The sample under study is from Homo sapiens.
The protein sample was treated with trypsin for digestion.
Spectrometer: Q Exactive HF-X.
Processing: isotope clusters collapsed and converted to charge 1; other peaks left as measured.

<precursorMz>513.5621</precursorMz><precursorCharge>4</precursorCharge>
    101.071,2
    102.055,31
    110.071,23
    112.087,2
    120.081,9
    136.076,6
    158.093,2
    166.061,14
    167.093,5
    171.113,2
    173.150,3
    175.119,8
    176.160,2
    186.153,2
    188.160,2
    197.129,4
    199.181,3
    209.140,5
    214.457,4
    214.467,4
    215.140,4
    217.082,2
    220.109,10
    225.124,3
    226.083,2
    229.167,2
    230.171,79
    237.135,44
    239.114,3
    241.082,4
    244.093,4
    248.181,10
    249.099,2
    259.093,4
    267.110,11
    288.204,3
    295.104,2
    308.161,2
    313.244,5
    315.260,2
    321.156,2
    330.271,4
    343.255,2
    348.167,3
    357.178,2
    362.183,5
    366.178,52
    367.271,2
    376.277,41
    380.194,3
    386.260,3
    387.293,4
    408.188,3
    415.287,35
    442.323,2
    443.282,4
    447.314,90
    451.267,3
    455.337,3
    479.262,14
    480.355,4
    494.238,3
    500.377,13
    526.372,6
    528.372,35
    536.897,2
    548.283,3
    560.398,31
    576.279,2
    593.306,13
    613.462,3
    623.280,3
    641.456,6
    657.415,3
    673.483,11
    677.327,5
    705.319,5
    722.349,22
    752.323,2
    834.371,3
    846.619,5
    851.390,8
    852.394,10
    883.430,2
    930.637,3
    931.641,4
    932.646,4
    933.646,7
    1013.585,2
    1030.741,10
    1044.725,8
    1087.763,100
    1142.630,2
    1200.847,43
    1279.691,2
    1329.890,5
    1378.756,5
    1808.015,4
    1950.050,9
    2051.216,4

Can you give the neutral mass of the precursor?
2050.219 Da, found by subtracting 1.00728 from the m/z and multiplying the difference by 4.

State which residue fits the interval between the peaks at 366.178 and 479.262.
Observed 113.084, residue mass 113.084, matched to leucine or isoleucine (L/I).

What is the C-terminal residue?
Lysine, i.e. K.

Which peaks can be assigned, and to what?
imm(E) = 102.055; imm(H) = 110.071; int. IG = 171.113; a2 = 209.140; int. NE-H2O = 226.083; cleaved tag = 230.171; b2 = 237.135; int. HE-CO = 239.114; int. EE-H2O = 241.082; int. NE = 244.093; int. HE-H2O = 249.099; int. EE = 259.093; int. HE = 267.110; b3-H2O = 348.167; int. ELN = 357.178; int. HEL-H2O = 362.183; b3 = 366.178; y1 = 376.277; int. HEL = 380.194; int. GK[TMT6plex]-CO = 387.293; int. GK[TMT6plex] = 415.287; y2 = 447.314; a4 = 451.267; b4 = 479.262; int. HELN = 494.238; int. IGK[TMT6plex] = 528.372; y3 = 560.398; b5-NH3 = 576.279; b5 = 593.306; int. IGK[TMT6plex]L = 641.456; int. EIGK[TMT6plex] = 657.415; y4 = 673.483; b6-NH3 = 705.319; b6 = 722.349; b7-NH3 = 834.371; b7 = 851.390; y5 = 1030.741; y6 = 1087.763; y7 = 1200.847; y8 = 1329.890; b10 = 1378.756

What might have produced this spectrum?
VHELNEEIGK[TMT6plex]LLAK[TMT6plex]
ID confidence: 99%
Alternative assignments: none found

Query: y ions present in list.
y1, y2, y3, y4, y5, y6, y7 and y8.

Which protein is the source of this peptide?
Putative RNA-binding protein Luc7-like 1 (LUC7L, Q9NQ29), residues 126 to 139 (shared; other genes: 1).

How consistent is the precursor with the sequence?
The calculated value is m/z 513.5621, and the resulting error is 0.0 ppm.